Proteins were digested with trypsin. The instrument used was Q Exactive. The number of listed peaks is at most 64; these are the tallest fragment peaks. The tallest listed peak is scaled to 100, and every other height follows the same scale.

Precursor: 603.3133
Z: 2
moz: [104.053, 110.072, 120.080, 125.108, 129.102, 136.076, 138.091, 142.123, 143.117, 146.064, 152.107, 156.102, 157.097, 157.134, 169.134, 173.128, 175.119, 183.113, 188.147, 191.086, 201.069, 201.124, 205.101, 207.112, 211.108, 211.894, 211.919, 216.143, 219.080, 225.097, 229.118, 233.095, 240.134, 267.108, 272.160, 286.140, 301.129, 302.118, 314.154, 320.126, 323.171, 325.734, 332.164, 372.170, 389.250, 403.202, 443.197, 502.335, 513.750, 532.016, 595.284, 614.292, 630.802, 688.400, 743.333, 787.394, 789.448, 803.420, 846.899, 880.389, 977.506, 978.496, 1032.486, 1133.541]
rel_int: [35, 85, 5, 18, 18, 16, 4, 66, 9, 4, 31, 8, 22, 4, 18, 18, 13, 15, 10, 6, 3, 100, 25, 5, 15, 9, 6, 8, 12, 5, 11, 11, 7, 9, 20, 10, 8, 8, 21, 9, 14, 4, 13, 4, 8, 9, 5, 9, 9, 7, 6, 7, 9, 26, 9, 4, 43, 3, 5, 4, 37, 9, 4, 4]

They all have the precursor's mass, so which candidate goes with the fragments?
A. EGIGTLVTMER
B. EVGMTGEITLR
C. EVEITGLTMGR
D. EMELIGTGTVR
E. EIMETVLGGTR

B: EVGMTGEITLR. Matching b and y ions: 1 for A, 8 for B, 3 for C, 1 for D and 1 for E.

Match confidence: 0.99
Matched peaks: 175.119 [y1 +R], 389.250 [y3 +TL], 502.335 [y4 +I], 688.400 [y6 +GE], 789.448 [y7 +T], 977.506 [y9 +GM], 229.118 [b2 +EV], 286.140 [b3 +G], 211.108 [b2-H2O], 201.124 [a2], 104.053 [imm(M)]